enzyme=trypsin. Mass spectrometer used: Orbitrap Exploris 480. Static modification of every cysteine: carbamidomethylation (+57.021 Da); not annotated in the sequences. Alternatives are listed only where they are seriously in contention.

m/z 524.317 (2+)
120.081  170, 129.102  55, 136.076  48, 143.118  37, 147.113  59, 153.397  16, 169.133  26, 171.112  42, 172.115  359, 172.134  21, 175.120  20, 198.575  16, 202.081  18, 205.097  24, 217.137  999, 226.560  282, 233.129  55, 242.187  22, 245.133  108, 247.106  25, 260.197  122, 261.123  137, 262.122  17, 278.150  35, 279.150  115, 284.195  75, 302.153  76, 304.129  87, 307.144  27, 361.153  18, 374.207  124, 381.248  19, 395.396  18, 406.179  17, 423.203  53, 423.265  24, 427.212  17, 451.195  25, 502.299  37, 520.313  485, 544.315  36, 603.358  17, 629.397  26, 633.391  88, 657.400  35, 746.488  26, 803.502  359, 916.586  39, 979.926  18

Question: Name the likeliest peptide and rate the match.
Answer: MIGLLPYLK
Confidence: 99%

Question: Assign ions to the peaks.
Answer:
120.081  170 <?>, 129.102  55 <y1-H2O+>, 136.076  48 <immonium Y>, 143.118  37 <internal IG-CO>, 147.113  59 <y1+>, 153.397  16 <?>, 169.133  26 <?>, 171.112  42 <internal IG>, 172.115  359 <?>, 172.134  21 <?>, 175.120  20 <?>, 198.575  16 <?>, 202.081  18 <?>, 205.097  24 <?>, 217.137  999 <a2+>, 226.560  282 <?>, 233.129  55 <internal PY-CO>, 242.187  22 <y2-H2O+>, 245.133  108 <b2+>, 247.106  25 <?>, 260.197  122 <y2+>, 261.123  137 <internal PY>, 262.122  17 <?>, 278.150  35 <?>, 279.150  115 <?>, 284.195  75 <internal IGL>, 302.153  76 <b3+>, 304.129  87 <?>, 307.144  27 <?>, 361.153  18 <?>, 374.207  124 <internal LPY>, 381.248  19 <internal GLLP>, 395.396  18 <?>, 406.179  17 <?>, 423.203  53 <?>, 423.265  24 <y3+>, 427.212  17 <?>, 451.195  25 <?>, 502.299  37 <y4-H2O+>, 520.313  485 <y4+>, 544.315  36 <?>, 603.358  17 <?>, 629.397  26 <?>, 633.391  88 <y5+>, 657.400  35 <?>, 746.488  26 <y6+>, 803.502  359 <y7+>, 916.586  39 <y8+>, 979.926  18 <?>

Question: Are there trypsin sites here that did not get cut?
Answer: No missed sites.

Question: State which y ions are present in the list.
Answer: y1, y2, y3, y4, y5, y6, y7 and y8.